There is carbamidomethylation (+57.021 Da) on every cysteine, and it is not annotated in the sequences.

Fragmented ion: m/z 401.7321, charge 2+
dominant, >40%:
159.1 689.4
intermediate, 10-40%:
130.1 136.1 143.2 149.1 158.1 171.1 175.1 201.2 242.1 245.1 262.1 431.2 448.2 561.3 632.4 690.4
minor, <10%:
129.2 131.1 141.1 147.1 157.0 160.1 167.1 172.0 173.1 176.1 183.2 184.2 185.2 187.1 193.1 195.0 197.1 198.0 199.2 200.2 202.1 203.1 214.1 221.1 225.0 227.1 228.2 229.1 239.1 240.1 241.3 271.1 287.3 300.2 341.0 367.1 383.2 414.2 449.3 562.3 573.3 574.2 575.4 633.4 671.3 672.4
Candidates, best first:
1. IGALWSR 0.99
Modified residues: none | Formula: C37H59N11O9 | Calculated mass: 801.4497 Da | Error: -0.1 ppm | Intensity explained: 61% | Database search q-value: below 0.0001
Matched peaks: 143.2 [a2], 157.0 [y1-H2O], 158.1 [y1-NH3], 159.1 [imm(W)], 171.1 [b2], 175.1 [y1], 214.1 [a3], 242.1 [b3], 245.1 [y2-NH3], 262.1 [y2], 431.2 [y3-NH3], 448.2 [y3], 449.3 [y3 isotope], 561.3 [y4], 562.3 [y4 isotope], 632.4 [y5], 633.4 [y5 isotope], 671.3 [y6-H2O], 689.4 [y6], 690.4 [y6 isotope]

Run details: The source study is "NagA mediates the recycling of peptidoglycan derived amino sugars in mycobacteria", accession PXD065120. Organism(s): Mycolicibacterium smegmatis. For digestion, trypsin was used. The spectra were recorded on Orbitrap Fusion. Fragment masses are of low resolution, good to about 0.5 m/z.